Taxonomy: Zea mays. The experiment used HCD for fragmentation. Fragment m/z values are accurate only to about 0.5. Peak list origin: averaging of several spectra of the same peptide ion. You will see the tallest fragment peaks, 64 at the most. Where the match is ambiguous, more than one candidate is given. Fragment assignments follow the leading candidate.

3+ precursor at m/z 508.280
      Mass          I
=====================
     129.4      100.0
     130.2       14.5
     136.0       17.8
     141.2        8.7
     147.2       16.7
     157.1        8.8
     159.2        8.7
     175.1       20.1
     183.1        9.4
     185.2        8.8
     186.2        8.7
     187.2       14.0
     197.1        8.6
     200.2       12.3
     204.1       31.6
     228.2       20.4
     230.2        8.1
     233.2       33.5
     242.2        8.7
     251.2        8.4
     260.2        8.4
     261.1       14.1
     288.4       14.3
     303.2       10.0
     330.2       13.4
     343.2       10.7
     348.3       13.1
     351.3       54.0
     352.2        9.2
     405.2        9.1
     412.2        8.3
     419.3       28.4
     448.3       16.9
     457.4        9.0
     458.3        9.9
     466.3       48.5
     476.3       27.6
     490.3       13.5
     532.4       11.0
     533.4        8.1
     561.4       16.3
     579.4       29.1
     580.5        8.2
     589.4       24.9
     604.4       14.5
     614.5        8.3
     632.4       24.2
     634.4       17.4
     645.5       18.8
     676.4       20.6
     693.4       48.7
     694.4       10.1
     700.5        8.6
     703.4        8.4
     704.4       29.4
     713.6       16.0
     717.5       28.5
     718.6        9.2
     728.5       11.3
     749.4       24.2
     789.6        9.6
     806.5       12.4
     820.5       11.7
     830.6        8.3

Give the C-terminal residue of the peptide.
K = lysine.

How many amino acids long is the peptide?
Number of residues: 14.

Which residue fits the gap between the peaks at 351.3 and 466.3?
gap=115.0; residue=aspartate (D); residue mass=115.0

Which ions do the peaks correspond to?
351.3 y3
693.4 y6
466.3 y4
204.1 y2
579.4 y5
717.5 b7
589.4 b5
676.4 y6-NH3
448.3 y4-H2O
147.2 y1
561.4 y5-H2O or a5
187.2 y2-NH3
806.5 y7
694.4 y6 isotope
352.2 y3 isotope
718.6 b7 isotope
242.2 b2
830.6 b8
580.5 y5 isotope

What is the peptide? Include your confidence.
LKPYSGALNIDFGK [99%]

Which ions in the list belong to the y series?
y1, y2, y3, y4, y5, y6 and y7.

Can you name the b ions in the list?
b2, b5, b7 and b8.

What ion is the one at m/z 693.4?
The m/z 693.4 peak is y6, meaning the last 6 residues (NIDFGK), charge 1+.